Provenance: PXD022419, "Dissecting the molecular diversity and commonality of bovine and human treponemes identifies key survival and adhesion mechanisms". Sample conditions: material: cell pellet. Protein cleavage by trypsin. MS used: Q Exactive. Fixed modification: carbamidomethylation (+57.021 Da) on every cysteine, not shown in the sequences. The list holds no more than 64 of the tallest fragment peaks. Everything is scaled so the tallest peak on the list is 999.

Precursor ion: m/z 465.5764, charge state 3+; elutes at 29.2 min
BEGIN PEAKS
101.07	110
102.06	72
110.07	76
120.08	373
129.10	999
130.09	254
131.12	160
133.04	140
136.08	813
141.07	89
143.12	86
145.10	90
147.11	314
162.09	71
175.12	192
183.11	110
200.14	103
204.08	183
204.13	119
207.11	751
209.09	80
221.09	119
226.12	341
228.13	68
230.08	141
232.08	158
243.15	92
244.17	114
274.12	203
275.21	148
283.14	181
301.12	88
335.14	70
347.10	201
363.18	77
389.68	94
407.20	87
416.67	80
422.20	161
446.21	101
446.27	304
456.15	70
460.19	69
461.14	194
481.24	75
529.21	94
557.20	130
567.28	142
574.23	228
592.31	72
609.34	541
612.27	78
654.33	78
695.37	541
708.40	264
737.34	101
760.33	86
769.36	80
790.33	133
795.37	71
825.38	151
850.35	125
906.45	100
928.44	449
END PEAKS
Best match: ICADNIVYGNKK
Assignment confidence: 99%
Mods: only the fixed ones
Chemical formula: C60H99N17O19S
Precursor error: +3.6 ppm
Protein: Rhodanese domain-containing protein (HMPREF9195_01707, A0AA87NT87)
Assigned peaks: {"y1-H2O": 129.10, "y1-NH3": 130.09, "immonium C(cam)": 133.04, "immonium Y": 136.08, "y1": 147.11, "b2": 274.12, "y2": 275.21, "internal-ADN": 301.12, "internal-YGN": 335.14, "internal-CAD": 347.10, "y4": 446.27, "b4": 460.19, "internal-CADN": 461.14, "b5-NH3": 557.20, "b5": 574.23, "y5-NH3": 592.31, "y5": 609.34, "y6": 708.40, "b7-NH3": 769.36}